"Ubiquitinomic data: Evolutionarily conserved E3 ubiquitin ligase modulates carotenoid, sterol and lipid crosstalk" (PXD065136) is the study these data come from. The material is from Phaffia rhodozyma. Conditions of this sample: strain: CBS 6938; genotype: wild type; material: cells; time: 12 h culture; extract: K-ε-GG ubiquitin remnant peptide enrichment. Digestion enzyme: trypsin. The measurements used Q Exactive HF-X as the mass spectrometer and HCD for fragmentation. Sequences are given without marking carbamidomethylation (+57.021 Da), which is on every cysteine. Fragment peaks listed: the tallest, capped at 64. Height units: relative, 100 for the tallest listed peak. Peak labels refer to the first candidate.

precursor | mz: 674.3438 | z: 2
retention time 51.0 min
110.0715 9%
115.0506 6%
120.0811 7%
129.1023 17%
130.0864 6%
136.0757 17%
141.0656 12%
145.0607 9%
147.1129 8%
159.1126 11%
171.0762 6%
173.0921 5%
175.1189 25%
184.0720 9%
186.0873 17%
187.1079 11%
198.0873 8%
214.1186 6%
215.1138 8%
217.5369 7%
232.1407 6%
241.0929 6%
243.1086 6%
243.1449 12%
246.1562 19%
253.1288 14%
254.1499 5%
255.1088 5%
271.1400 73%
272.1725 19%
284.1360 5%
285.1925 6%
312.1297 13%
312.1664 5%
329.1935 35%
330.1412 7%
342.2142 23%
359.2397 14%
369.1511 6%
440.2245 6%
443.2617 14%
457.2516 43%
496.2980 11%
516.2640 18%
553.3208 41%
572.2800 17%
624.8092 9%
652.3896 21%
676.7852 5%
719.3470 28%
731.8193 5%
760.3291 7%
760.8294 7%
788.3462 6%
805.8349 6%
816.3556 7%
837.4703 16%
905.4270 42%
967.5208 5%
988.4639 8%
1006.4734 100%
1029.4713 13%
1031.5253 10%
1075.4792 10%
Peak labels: 1006.4734 (y8); 457.2516 (y4); 905.4270 (y7); 329.1935 (y3); 719.3470 (y6); 175.1189 (y1); 342.2142 (b2); 572.2800 (y5); 443.2617 (b3); 624.8092 (y9^2+); 988.4639 (y8-H2O); 215.1138 (y2-NH3); 120.0811 (imm F); 232.1407 (y2); 440.2245 (y4-NH3); 312.1664 (y3-NH3)
Rank 1: VK(+114.04)TWFDQPGR [0.99]
Theoretical neutral mass: 1346.6731 Da
Precursor error: -0.1 ppm
Matched intensity: 40%
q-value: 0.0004
Protein: 60S ribosomal protein L13 (A0A0F7SPD5)
Residues: 40-49
Precursor neutral mass: 1346.673 Da